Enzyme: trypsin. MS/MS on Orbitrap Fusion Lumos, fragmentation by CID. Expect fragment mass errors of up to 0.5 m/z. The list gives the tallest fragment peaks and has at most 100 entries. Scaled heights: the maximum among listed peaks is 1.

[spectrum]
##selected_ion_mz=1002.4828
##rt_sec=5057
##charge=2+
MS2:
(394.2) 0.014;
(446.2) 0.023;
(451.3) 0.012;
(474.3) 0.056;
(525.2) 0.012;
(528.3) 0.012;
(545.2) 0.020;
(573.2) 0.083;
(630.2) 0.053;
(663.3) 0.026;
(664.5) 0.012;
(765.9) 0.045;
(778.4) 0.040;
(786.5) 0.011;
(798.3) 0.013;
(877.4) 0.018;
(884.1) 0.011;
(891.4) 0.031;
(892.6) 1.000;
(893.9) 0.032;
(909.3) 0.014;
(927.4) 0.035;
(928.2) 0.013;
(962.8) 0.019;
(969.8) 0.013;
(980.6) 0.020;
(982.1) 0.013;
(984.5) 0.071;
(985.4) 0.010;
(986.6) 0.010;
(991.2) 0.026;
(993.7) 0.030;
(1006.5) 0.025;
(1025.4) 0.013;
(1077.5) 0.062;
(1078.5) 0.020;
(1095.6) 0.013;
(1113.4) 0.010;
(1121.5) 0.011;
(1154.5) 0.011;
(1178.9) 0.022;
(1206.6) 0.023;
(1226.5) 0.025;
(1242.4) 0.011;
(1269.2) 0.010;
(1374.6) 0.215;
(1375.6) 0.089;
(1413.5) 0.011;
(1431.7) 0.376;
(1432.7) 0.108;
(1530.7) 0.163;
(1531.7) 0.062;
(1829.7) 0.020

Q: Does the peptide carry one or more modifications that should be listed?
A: Yes, it bears methylthio (MMTS) blocking on C1.

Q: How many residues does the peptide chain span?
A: 19 amino acid residues.

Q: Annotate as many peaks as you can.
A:
663.3,y5
778.4,y6
891.4,y7
1006.5,y8
1077.5,y9
1206.6,y10
1374.6,y12
1431.7,y13
1530.7,y14
765.9,y14(2+)
892.6,y17(2+)
474.3,b5
573.2,b6
630.2,b7
798.3,b9
927.4,b10
1113.4,b12
1226.5,b13
1829.7,b18
446.2,a5
928.2,b10 M+1
1078.5,y9 M+1
1375.6,y12 M+1
1432.7,y13 M+1
1531.7,y14 M+1

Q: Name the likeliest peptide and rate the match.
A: C[Methylthio]APGVVGPAEADIDFDIIR - confident, 99%

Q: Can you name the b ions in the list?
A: b5, b6, b7, b9, b10, b12, b13 and b18.